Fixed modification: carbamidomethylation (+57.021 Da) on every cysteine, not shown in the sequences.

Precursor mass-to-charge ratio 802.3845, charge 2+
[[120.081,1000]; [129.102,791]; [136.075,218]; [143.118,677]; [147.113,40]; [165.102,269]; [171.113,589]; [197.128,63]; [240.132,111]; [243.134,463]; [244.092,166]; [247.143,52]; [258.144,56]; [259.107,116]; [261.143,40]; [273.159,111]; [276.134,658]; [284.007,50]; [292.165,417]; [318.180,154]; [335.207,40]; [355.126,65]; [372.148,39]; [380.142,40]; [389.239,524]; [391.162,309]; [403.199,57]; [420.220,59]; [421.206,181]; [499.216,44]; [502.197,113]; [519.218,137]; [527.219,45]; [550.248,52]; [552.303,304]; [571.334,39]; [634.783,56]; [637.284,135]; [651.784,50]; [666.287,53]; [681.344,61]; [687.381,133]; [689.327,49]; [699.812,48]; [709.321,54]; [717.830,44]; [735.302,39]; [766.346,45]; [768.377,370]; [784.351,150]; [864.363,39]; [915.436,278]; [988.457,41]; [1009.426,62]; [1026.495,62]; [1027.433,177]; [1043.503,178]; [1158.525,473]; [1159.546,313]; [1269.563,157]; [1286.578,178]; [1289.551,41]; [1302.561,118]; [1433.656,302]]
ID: AVFQDQFSEYKEL (prob. 99%)
Modifications: none | Chemical formula: C74H106N16O24 | Calculated monoisotopic mass: 1602.7566 Da | Backbone bonds with an ion: 10 of 12 | Observed mass: 1602.754 Da | Residues the ladder does not order: A1-V2, E12-L13
Explained peaks: y2 (261.143), y3 (389.239), y4 (552.303), y5 (681.344), y6 (768.377), y7 (915.436), y8 (1043.503), y9 (1158.525), y10 (1286.578), y11 (1433.656), b2 (171.113), b3 (318.180), b6 (689.327), y2-H2O (243.134), y10-NH3 (1269.563), y10-H2O++ (634.783), a2 (143.118), int KE-H2O (240.132), int QD (244.092), int VF (247.143), int KE (258.144), int FQ (276.134), int YK (292.165), int QDQ (372.148), int SEY (380.142), int FQD (391.162), int EYK-H2O (403.199), int EYK (421.206), int FQDQ (519.218), int EYKE (550.248), imm. F (120.081), imm. Y (136.075)

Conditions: The biological material was derived from Homo sapiens. Fragmentation: HCD.